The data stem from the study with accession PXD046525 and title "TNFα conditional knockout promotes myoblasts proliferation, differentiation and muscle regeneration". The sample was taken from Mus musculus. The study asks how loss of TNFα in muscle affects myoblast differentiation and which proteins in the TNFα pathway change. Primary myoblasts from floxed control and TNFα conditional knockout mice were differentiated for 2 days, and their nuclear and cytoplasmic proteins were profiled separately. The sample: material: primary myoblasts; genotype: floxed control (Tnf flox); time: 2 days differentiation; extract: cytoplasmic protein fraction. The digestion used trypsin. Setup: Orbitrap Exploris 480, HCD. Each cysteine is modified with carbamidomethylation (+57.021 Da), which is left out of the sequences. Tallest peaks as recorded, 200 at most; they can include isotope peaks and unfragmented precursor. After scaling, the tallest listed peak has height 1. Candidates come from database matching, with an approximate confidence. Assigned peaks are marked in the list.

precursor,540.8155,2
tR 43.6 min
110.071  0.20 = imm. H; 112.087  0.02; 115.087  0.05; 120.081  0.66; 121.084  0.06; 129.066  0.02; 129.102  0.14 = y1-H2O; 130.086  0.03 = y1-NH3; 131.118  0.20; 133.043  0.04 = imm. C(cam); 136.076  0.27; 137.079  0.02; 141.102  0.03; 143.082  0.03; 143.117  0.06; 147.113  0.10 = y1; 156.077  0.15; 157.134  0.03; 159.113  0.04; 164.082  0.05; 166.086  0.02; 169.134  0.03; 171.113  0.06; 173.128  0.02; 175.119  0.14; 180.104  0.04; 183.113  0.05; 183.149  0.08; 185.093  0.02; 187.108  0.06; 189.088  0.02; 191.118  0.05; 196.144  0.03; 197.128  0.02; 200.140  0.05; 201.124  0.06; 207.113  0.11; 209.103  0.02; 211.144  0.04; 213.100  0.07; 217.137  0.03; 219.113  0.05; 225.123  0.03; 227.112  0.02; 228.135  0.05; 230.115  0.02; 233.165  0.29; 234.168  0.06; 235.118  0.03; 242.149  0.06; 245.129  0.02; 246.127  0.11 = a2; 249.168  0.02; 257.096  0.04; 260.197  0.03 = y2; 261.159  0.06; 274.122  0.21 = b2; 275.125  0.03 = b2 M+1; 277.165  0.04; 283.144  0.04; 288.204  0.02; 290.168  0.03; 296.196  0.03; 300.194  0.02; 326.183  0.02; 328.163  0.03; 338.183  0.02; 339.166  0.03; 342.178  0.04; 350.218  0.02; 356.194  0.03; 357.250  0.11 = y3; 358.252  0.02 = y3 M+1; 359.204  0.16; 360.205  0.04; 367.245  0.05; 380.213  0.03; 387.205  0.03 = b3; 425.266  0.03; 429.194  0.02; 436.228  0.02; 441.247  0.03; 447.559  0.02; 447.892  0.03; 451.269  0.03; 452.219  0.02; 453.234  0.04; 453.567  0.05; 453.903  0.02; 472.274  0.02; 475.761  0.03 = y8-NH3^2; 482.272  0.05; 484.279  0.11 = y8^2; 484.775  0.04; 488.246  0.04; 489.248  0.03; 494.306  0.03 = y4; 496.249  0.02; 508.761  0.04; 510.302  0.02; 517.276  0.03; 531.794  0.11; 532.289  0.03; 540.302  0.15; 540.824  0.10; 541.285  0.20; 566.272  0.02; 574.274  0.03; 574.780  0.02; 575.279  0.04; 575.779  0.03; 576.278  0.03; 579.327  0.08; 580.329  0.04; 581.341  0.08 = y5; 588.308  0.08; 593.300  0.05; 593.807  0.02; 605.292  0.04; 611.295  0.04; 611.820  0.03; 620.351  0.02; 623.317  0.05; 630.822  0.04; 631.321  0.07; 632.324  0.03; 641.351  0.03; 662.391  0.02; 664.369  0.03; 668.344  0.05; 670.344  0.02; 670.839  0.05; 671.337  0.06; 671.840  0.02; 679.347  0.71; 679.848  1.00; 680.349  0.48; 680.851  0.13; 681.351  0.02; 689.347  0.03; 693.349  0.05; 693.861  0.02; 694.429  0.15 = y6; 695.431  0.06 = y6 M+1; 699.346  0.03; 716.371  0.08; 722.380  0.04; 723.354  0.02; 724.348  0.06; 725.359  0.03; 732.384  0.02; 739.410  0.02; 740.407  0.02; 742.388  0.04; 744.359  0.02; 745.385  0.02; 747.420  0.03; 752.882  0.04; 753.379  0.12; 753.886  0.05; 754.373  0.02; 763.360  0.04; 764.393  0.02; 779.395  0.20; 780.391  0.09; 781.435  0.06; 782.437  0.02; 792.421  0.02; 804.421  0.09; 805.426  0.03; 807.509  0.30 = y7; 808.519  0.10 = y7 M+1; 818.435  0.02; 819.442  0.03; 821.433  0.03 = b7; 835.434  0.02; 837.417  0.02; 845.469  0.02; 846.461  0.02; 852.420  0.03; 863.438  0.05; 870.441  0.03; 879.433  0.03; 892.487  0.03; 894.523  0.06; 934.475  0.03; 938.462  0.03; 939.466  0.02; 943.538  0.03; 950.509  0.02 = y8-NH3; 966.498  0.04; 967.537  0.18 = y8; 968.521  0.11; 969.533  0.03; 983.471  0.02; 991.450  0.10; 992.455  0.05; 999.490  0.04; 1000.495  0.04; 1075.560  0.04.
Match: ICILSHPIK
Confidence: 99%
Mods: only the fixed ones
Mass error: +0.3 ppm
Cleavages seen: 8 of 8
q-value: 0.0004
Precursor neutral mass: 1079.616 Da
Peptide ends: one end was not made by the enzyme
Residues the ladder does not order: none